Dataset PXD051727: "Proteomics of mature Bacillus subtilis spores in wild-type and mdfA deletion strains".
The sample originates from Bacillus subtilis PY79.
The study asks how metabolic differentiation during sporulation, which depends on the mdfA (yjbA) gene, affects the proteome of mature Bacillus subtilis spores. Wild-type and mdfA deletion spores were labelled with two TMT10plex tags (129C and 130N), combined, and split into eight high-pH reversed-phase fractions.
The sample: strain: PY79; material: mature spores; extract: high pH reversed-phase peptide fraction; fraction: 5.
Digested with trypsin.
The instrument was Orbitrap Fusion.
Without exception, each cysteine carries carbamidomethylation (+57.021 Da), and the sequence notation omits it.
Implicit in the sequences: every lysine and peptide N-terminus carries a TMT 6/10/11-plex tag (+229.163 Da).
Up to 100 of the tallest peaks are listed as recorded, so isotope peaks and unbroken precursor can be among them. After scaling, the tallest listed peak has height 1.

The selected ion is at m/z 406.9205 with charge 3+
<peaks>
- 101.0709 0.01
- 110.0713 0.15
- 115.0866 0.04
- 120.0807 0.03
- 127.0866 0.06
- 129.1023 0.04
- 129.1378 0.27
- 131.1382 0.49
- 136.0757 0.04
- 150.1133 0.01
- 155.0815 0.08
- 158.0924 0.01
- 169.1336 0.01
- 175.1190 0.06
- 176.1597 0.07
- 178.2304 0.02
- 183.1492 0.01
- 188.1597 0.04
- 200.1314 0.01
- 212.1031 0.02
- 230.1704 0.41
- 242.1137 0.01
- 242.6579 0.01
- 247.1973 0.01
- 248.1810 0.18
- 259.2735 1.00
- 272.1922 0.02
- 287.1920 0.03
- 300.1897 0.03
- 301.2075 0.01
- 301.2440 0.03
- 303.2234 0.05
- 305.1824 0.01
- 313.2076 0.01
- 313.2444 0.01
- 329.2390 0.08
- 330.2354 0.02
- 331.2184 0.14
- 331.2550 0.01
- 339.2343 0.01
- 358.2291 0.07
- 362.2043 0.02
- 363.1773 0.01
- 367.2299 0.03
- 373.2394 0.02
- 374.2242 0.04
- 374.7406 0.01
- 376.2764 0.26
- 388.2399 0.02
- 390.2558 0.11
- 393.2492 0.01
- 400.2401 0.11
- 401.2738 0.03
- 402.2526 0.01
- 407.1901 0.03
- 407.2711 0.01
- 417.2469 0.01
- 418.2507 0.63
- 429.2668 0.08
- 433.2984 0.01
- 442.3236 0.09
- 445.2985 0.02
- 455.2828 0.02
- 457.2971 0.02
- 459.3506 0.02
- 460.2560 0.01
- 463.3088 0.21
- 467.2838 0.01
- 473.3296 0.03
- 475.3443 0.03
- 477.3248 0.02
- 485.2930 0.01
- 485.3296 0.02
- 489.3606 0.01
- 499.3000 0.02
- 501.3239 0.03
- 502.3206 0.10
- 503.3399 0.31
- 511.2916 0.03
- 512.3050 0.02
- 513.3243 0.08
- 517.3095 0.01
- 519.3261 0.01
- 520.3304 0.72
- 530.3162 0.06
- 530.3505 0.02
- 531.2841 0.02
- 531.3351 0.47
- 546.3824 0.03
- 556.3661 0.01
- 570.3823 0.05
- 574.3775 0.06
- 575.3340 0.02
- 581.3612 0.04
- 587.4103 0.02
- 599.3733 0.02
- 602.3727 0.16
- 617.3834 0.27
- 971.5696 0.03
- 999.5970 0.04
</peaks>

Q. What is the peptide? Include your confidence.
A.
* TSLAPGSK, probability 0.99

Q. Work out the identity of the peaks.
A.
- int. PG-CO, 127.0866
- reporter, 129.1378
- reporter, 131.1382
- int. PG, 155.0815
- cleaved tag, 230.1704
- int. PGS, 242.1137
- y4-H2O²⁺, 300.1897
- a1, 303.2234
- b1, 331.2184
- y1, 376.2764
- a2, 390.2558
- b2-H2O, 400.2401
- b2, 418.2507
- y2-H2O, 445.2985
- y2, 463.3088
- y3-H2O, 502.3206
- a3, 503.3399
- b3-H2O, 513.3243
- y3, 520.3304
- b3, 531.3351
- a4, 574.3775
- y4-H2O, 599.3733
- b4, 602.3727
- y4, 617.3834

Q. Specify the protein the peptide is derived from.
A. Aconitate hydratase A (citB, P09339), residues 482 to 489.